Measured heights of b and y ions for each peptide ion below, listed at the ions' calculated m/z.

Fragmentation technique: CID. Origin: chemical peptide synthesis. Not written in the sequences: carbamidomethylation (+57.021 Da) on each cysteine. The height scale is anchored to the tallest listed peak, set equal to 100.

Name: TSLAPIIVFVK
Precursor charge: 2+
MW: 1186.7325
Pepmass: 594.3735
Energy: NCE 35
m/z & I(rel) [%] & label \\
189.087 & 4 & b2 \\
302.171 & 12 & b3 \\
303.205 & 2 & y5^2 \\
373.208 & 29 & b4 \\
393.250 & 4 & y3 \\
408.273 & 15 & y7^2 \\
443.792 & 2 & y8^2 \\
492.318 & 3 & y4 \\
500.334 & 6 & y9^2 \\
605.402 & 2 & y5 \\
696.429 & 2 & b7 \\
718.486 & 1 & y6 \\
795.497 & 2 & b8 \\
815.539 & 100 & y7 \\
886.576 & 29 & y8 \\
999.660 & 23 & y9 \\
1041.634 & 1 & b10 \\

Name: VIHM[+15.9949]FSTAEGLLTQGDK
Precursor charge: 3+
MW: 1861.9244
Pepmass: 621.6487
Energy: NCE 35
m/z & I(rel) [%] & label \\
262.140 & 4 & y2 \\
319.161 & 15 & y3 \\
322.665 & 2 & b5^2 \\
331.179 & 6 & y6^2 \\
350.219 & 2 & b3 \\
387.721 & 4 & y7^2 \\
416.232 & 9 & y8^2 \\
447.220 & 23 & y4 \\
452.223 & 9 & b8^2 \\
480.753 & 6 & y9^2 \\
497.254 & 2 & b4 \\
516.745 & 24 & b9^2 \\
545.255 & 45 & b10^2 \\
548.267 & 82 & y5 \\
566.796 & 5 & y11^2 \\
601.797 & 100 & b11^2 \\
610.312 & 50 & y12^2 \\
644.323 & 24 & b5 \\
658.339 & 74 & b12^2 \\
661.352 & 72 & y6 \\
708.863 & 32 & b13^2 \\
731.354 & 4 & b6 \\
757.364 & 4 & y14^2 \\
772.893 & 34 & b14^2 \\
774.436 & 19 & y7 \\
801.403 & 17 & b15^2 \\
825.893 & 2 & y15^2 \\
831.457 & 31 & y8 \\
832.402 & 17 & b7 \\
858.917 & 30 & b16^2 \\
882.435 & 14 & y16^2 \\
903.439 & 9 & b8 \\
960.500 & 9 & y9 \\
1031.537 & 2 & y10 \\
1032.482 & 8 & b9 \\
1089.503 & 9 & b10 \\
1202.587 & 5 & b11 \\

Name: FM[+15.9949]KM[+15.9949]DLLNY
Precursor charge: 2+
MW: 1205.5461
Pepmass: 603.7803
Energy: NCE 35
m/z & I(rel) [%] & label \\
182.081 & 5 & y1 \\
295.111 & 13 & b2 \\
296.124 & 46 & y2 \\
399.680 & 2 & b6^2 \\
409.208 & 15 & y3 \\
423.206 & 4 & b3 \\
456.222 & 8 & b7^2 \\
456.728 & 10 & y7^2 \\
513.243 & 100 & b8^2 \\
522.292 & 21 & y4 \\
530.246 & 8 & y8^2 \\
570.241 & 4 & b4 \\
637.319 & 2 & y5 \\
685.268 & 11 & b5 \\
784.355 & 4 & y6 \\
798.352 & 37 & b6 \\
911.437 & 92 & b7 \\
912.450 & 78 & y7 \\
1025.479 & 10 & b8 \\
1059.485 & 3 & y8 \\

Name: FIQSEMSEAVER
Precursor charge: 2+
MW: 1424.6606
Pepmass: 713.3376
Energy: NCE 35
m/z & I(rel) [%] & label \\
261.160 & 12 & b2 \\
304.162 & 23 & y2 \\
345.674 & 3 & y6^2 \\
389.218 & 24 & b3 \\
403.230 & 22 & y3 \\
474.267 & 40 & y4 \\
475.716 & 8 & y8^2 \\
476.250 & 9 & b4 \\
583.261 & 73 & y10^2 \\
603.310 & 26 & y5 \\
605.293 & 25 & b5 \\
639.803 & 6 & y11^2 \\
690.342 & 70 & y6 \\
736.333 & 15 & b6 \\
821.382 & 100 & y7 \\
823.365 & 11 & b7 \\
950.425 & 29 & y8 \\
952.408 & 12 & b8 \\
1023.445 & 14 & b9 \\
1037.457 & 85 & y9 \\
1122.514 & 19 & b10 \\
1165.515 & 41 & y10 \\
1251.556 & 8 & b11 \\
1278.599 & 1 & y11 \\

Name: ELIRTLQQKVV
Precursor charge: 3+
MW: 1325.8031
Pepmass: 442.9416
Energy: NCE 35
m/z & I(rel) [%] & label \\
217.155 & 3 & y2 \\
243.134 & 21 & b2 \\
301.187 & 1 & y5^2 \\
307.187 & 1 & b5^2 \\
345.250 & 2 & y3 \\
356.218 & 2 & b3 \\
357.729 & 2 & y6^2 \\
363.729 & 6 & b6^2 \\
408.253 & 1 & y7^2 \\
427.758 & 13 & b7^2 \\
473.308 & 4 & y4 \\
486.303 & 9 & y8^2 \\
512.319 & 2 & b4 \\
542.846 & 100 & y9^2 \\
555.835 & 5 & b9^2 \\
599.388 & 2 & y10^2 \\
601.367 & 7 & y5 \\
605.369 & 26 & b10^2 \\
613.367 & 3 & b5 \\
714.451 & 2 & y6 \\
726.451 & 2 & b6 \\

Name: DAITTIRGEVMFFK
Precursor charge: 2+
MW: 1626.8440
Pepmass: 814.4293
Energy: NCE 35
m/z & I(rel) [%] & label \\
294.181 & 17 & y2 \\
300.155 & 3 & b3 \\
401.203 & 2 & b4 \\
441.250 & 19 & y3 \\
502.251 & 1 & b5 \\
528.788 & 3 & b10^2 \\
563.807 & 1 & y9^2 \\
572.290 & 20 & y4 \\
594.308 & 3 & b11^2 \\
614.331 & 3 & y10^2 \\
615.335 & 2 & b6 \\
664.855 & 17 & y11^2 \\
667.842 & 5 & b12^2 \\
671.359 & 19 & y5 \\
721.397 & 17 & y12^2 \\
741.376 & 3 & b13^2 \\
756.916 & 100 & y13^2 \\
771.436 & 15 & b7 \\
800.401 & 5 & y6 \\
828.457 & 2 & b8 \\
857.423 & 12 & y7 \\
957.500 & 32 & b9 \\
1013.524 & 10 & y8 \\
1056.568 & 31 & b10 \\
1126.608 & 6 & y9 \\
1187.609 & 54 & b11 \\
1227.655 & 6 & y10 \\
1328.703 & 10 & y11 \\
1334.677 & 57 & b12 \\
1481.746 & 27 & b13 \\

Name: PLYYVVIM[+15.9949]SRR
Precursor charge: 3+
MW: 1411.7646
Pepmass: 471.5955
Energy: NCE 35
m/z & I(rel) [%] & label \\
211.144 & 12 & b2 \\
374.207 & 5 & b3 \\
389.224 & 3 & y6^2 \\
438.758 & 9 & y7^2 \\
520.289 & 18 & y8^2 \\
537.271 & 1 & b4 \\
601.821 & 100 & y9^2 \\
636.339 & 1 & b5 \\
658.363 & 25 & y10^2 \\

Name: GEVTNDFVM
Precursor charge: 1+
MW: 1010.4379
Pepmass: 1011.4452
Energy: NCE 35
m/z & I(rel) [%] & label \\
501.230 & 1 & b5 \\
616.257 & 8 & b6 \\
625.265 & 2 & y5 \\
726.313 & 7 & y6 \\
763.326 & 29 & b7 \\
825.381 & 4 & y7 \\
862.394 & 100 & b8 \\

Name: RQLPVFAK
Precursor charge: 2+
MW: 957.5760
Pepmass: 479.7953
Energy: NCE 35
m/z & I(rel) [%] & label \\
147.113 & 15 & y1 \\
218.150 & 25 & y2 \\
248.156 & 3 & b4^2 \\
285.167 & 3 & b2 \\
365.218 & 32 & y3 \\
371.224 & 8 & b6^2 \\
398.251 & 24 & b3 \\
406.742 & 5 & b7^2 \\
464.287 & 3 & y4 \\
495.304 & 2 & b4 \\
561.340 & 17 & y5 \\
594.372 & 86 & b5 \\
674.424 & 4 & y6 \\
741.441 & 94 & b6 \\
802.482 & 6 & y7 \\
812.478 & 100 & b7 \\

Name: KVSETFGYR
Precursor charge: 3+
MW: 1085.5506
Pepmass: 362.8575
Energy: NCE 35
m/z & I(rel) [%] & label \\
175.119 & 6 & y1 \\
198.106 & 7 & y3^2 \\
228.171 & 2 & b2 \\
271.640 & 31 & y4^2 \\
273.150 & 12 & b5^2 \\
315.203 & 4 & b3 \\
322.164 & 5 & y5^2 \\
338.182 & 19 & y2 \\
346.684 & 42 & b6^2 \\
375.195 & 10 & b7^2 \\
386.685 & 2 & y6^2 \\
395.204 & 100 & y3 \\
430.201 & 4 & y7^2 \\
444.245 & 11 & b4 \\
456.727 & 3 & b8^2 \\
479.735 & 3 & y8^2 \\
542.272 & 21 & y4 \\
545.293 & 39 & b5 \\
692.361 & 4 & b6 \\